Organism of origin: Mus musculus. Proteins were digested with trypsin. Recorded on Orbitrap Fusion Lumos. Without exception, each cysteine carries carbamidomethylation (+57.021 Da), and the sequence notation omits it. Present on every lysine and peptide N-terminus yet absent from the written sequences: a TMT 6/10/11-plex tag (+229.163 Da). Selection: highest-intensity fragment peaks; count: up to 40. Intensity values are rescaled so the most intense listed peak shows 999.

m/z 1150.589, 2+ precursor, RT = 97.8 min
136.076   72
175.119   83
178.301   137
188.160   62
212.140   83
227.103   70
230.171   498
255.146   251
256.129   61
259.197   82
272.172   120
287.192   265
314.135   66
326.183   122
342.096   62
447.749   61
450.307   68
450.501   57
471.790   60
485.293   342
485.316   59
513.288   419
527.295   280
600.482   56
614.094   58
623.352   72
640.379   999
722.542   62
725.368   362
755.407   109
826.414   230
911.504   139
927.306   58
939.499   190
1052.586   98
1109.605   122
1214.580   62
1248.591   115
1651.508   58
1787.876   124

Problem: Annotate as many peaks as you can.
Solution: 175.119 y1+ | 272.172 y2+ | 527.295 y5+ | 640.379 y6+ | 755.407 y7+ | 1248.591 y12+ | 1787.876 y17+ | 287.192 b1+ | 513.288 b3+ | 725.368 b5+ | 826.414 b6+ | 939.499 b7+ | 1052.586 b8+ | 1109.605 b9+ | 255.146 y2-NH3+ | 326.183 y3-NH3+ | 623.352 y6-NH3+ | 259.197 a1+ | 485.293 a3+ | 911.504 a7+ | 227.103 internal PE | 256.129 internal PSA | 314.135 internal PDT | 136.076 imm. Y | 230.171 whole tag

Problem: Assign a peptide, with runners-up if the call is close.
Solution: GPEPDTIIGYSGEDLPSAPR - very high, 99%

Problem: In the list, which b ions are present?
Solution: b1, b3, b5, b6, b7, b8 and b9.